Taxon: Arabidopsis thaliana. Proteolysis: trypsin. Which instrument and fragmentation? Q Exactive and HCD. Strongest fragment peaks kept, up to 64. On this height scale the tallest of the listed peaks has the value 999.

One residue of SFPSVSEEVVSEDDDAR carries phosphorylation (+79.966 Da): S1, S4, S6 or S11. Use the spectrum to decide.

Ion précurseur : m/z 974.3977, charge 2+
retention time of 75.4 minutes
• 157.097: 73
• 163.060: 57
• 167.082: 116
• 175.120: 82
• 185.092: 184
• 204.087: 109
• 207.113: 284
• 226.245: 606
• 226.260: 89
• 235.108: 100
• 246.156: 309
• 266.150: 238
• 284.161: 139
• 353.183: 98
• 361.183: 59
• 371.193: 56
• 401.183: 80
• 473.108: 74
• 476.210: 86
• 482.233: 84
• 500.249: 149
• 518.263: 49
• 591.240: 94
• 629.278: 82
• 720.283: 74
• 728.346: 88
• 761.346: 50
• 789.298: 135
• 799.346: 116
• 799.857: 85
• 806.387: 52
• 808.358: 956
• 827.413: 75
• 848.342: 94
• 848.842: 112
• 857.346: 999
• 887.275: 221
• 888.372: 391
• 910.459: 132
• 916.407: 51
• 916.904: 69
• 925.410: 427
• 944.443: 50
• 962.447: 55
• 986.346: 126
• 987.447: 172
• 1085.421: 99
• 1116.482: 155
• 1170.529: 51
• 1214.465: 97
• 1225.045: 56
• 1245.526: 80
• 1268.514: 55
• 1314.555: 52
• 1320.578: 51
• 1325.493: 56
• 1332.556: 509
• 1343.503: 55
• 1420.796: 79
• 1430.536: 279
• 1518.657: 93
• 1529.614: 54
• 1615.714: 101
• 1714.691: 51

Agreement with y7 at 887.275, y8 at 986.346 and y9 at 1085.421 is found for S11 but not for S6. When tested against y7 at 887.275, y8 at 986.346 and y12 at 1430.536, the placement at S11 holds and the placement at S4 does not. The evidence from y15²⁺ at 857.346, y7 at 887.275 and y12 at 1430.536 fits S11 and not S1. Result: site S11, SFPSVSEEVVS(+79.97)EDDDAR.

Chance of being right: 99%
Annotated peaks: [(157.097, "int(PS-CO)"), (167.082, "int(PS-H2O)"), (175.120, "y1"), (185.092, "int(PS)"), (207.113, "a2"), (235.108, "b2"), (246.156, "y2"), (266.150, "int(PSV-H2O)"), (284.161, "int(PSV)"), (361.183, "y3"), (371.193, "int(PSVS)"), (401.183, "b4-H2O"), (476.210, "y4"), (500.249, "b5-H2O"), (518.263, "b5"), (591.240, "y5"), (629.278, "int(PSVSEE)"), (720.283, "y6"), (789.298, "y7-H3PO4"), (808.358, "y15-H3PO4²⁺"), (848.342, "y15-H2O²⁺"), (848.842, "y15-NH3²⁺"), (857.346, "y15²⁺"), (887.275, "y7"), (888.372, "y8-H3PO4"), (925.410, "p-H3PO4²⁺"), (944.443, "b9-H2O"), (962.447, "b9"), (986.346, "y8"), (987.447, "y9-H3PO4"), (1085.421, "y9"), (1116.482, "y10-H3PO4"), (1214.465, "y10"), (1245.526, "y11-H3PO4"), (1325.493, "y11-H2O"), (1332.556, "y12-H3PO4"), (1343.503, "y11"), (1430.536, "y12"), (1518.657, "y14-H3PO4"), (1529.614, "y13"), (1615.714, "y15-H3PO4")]